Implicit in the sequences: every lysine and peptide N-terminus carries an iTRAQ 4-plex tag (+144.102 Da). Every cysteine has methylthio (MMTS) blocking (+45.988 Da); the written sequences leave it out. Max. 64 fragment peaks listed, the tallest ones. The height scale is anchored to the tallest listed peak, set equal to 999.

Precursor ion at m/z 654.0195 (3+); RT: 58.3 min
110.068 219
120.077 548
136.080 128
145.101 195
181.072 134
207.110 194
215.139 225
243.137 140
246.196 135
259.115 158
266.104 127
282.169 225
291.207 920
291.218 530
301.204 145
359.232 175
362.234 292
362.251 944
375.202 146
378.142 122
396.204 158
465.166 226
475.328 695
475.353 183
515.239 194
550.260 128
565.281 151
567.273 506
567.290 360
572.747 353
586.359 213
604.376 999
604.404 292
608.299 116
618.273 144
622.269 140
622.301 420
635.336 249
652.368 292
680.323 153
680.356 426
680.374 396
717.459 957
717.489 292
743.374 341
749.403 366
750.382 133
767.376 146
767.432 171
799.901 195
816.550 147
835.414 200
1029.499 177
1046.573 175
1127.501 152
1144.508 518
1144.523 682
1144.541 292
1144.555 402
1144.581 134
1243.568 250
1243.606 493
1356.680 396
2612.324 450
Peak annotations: y4 at 604.376; y5 at 717.459; y2 at 362.251; y3 at 475.328; y1 at 291.218; b9 at 1144.508; b4 at 567.273; b5 at 680.356; b10^2 at 622.301; b11 at 1356.680; b9^2 at 572.747; b10 at 1243.568; b1 at 282.169; imm(H) at 110.068; y4-H2O at 586.359; b14^2 at 835.414; b13^2 at 799.901; b8^2 at 515.239; b8 at 1029.499; y5^2 at 359.232; y8 at 1046.573; b2 at 396.204; b9-NH3 at 1127.501; b6 at 767.376
Peptide call: HNGNISFDDVIEIAK
Estimated probability: 99%
Chemical formula: C81[13C]6H138N22[15N]2O27 | Calculated mass: 1959.0305 Da | Mass error: +3.1 ppm | Matched intensity: 47% | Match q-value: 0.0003 | Neutral mass: 1959.037 Da | Residues whose order the peaks leave open: G3-N4

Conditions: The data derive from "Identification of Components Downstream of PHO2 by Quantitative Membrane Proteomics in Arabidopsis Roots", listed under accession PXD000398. The sample originates from Arabidopsis thaliana. Conditions of this sample: material: root; fraction: SCX fraction 48. The proteins had been digested by trypsin. The peptides were measured on TripleTOF 5600.